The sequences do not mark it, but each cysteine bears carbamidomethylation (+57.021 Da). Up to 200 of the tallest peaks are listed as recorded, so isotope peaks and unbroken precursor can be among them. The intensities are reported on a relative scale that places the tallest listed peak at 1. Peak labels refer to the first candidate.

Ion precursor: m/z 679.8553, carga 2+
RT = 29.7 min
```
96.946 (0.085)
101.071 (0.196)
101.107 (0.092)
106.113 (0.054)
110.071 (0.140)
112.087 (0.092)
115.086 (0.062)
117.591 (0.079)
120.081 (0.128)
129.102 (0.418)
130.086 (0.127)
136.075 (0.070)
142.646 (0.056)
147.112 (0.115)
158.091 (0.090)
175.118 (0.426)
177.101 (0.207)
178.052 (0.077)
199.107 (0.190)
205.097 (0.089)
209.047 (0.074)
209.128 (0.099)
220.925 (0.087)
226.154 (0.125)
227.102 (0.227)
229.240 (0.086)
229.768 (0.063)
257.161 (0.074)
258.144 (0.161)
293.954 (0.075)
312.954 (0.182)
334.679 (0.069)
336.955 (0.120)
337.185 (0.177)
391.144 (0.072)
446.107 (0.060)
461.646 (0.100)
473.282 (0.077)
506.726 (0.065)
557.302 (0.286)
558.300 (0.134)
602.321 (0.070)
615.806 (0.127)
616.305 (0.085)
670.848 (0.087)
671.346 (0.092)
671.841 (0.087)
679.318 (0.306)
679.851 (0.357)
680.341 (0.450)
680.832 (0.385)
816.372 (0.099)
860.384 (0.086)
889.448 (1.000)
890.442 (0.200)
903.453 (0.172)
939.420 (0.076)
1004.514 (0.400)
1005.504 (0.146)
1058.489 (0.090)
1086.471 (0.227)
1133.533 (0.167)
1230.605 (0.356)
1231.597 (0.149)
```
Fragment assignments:
immonium Q 101.071
a1 101.107
immonium R-NH3 112.087
y1-NH3 158.091
y1 175.118
b2-NH3 209.128
b2 226.154
y2-NH3 257.161
b3-H2O 337.185
y4 473.282
y5 602.321
y11++ 615.806
y11++ isotope 616.305
precursor-H2O++ 670.848
precursor-NH3++ 671.346
precursor++ 679.851
y9 1004.514
y11 1230.605
Interpretation: KPETGMIEQAVR - near certain
Formula: C57H99N17O19S
Matched intensity: 29%
Cleavages seen: 6 of 11
Source protein: lipopolysaccharide heptosyltransferase II (gmhB, A0A0K2GGF9)
Residues: 490-501
Measured neutral mass: 1357.696 Da
Residues the ladder does not order: T4-I7, Q9-V11

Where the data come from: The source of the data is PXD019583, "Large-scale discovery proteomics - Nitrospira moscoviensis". Source species: Nitrospira moscoviensis. The protein sample was treated with trypsin for digestion. Mass spectrometer used: Q Exactive.